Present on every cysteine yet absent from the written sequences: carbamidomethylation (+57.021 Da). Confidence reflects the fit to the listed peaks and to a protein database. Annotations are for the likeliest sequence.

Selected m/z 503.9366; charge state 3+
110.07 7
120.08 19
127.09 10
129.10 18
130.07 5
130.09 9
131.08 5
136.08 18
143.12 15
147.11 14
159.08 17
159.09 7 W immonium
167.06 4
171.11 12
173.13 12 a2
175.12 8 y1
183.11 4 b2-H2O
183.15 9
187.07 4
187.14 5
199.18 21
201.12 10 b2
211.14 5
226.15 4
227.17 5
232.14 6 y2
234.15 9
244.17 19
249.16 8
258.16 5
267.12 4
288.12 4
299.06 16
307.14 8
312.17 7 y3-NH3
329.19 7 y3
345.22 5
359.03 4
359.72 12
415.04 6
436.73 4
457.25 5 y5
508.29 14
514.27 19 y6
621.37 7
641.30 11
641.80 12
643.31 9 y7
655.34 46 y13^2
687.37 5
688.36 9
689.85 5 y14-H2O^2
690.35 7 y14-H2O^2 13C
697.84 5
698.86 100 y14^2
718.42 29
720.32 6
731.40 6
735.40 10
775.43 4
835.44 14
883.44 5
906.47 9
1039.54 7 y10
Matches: {"ISGGRPIWEGGAPGR": 0.99}
Elemental formula: C66H104N22O19
Calculated mass: 1508.7848 Da
Explained intensity: 36%
Backbone bonds with an ion: 9 of 14

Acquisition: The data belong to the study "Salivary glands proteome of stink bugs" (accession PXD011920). Recorded for this sample: material: salivary glands (mature females); extract: soluble protein, trypsin digest. Proteins were digested with trypsin. Spectra from Q Exactive Plus.